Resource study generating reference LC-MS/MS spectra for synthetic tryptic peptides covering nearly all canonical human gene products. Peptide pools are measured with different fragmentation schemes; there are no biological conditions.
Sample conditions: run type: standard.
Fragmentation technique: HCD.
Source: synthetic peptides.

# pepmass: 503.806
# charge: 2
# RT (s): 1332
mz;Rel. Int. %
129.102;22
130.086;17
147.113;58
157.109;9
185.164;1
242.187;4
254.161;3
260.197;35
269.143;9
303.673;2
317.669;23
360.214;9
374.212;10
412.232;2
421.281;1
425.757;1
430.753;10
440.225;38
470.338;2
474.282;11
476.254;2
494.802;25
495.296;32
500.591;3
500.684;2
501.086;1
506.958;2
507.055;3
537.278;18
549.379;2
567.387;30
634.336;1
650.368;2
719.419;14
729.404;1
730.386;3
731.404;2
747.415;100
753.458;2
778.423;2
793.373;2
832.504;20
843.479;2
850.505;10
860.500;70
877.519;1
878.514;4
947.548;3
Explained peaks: 129.10 is y1-H2O, 130.09 is y1-NH3, 147.11 is y1, 242.19 is y2-H2O, 254.16 is b2, 260.20 is y2, 269.14 is b5 2+, 317.67 is b6 2+, 374.21 is b7 2+, 412.23 is a4, 421.28 is int(PPLI), 425.76 is y8 2+, 430.75 is b8 2+, 440.23 is b4, 470.34 is y4, 494.80 is prec-H2O 2+, 495.30 is prec-NH3 2+, 537.28 is b5, 567.39 is y5, 634.34 is b6, 719.42 is a7, 729.40 is b7-H2O, 730.39 is b7-NH3, 747.42 is b7, 753.46 is y7, 832.50 is a8, 843.48 is b8-NH3, 850.51 is y8, 860.50 is b8
Candidate peptides:
- RPGEPPLIK - near certain, 99%
Measured neutral mass: 1005.597 Da | Order not fixed by the main ion series: G3-E4